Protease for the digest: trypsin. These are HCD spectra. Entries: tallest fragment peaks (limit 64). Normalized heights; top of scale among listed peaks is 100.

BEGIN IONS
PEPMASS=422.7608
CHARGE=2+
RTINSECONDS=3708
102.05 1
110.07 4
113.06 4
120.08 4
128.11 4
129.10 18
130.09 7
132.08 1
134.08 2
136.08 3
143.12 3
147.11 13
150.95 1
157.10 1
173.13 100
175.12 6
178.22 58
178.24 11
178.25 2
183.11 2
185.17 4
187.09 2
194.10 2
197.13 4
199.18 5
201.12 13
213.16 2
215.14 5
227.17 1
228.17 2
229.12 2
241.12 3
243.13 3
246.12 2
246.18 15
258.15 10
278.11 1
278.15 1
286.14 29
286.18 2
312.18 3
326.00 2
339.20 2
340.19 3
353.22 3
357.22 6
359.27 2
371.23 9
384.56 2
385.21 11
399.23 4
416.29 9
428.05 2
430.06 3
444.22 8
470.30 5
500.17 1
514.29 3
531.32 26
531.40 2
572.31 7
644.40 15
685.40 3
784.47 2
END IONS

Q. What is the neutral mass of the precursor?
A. Using (m/z − 1.00728) × 2, the mass is 843.507 Da.

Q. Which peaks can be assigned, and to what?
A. y1-H2O 129.10 | y1-NH3 130.09 | y1 147.11 | a2 173.13 | b2-H2O 183.11 | LV-CO internal 185.17 | LI-CO internal 199.18 | b2 201.12 | LV internal 213.16 | LI internal 227.17 | y2-H2O 228.17 | ID internal 229.12 | y2 246.18 | IDG internal 286.14 | y3 359.27 | DGLV internal 385.21 | LIDG internal 399.23 | y4 416.29 | y5-NH3 514.29 | y5 531.32 | y6 644.40

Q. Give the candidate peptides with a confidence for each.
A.
1) SLIDGLVK: high, 99%

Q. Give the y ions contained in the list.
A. y1, y2, y3, y4, y5 and y6.

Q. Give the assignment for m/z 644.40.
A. m/z 644.40 corresponds to y6, i.e. the last 6 residues (IDGLVK), charge 1+.

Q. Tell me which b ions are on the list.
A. b2.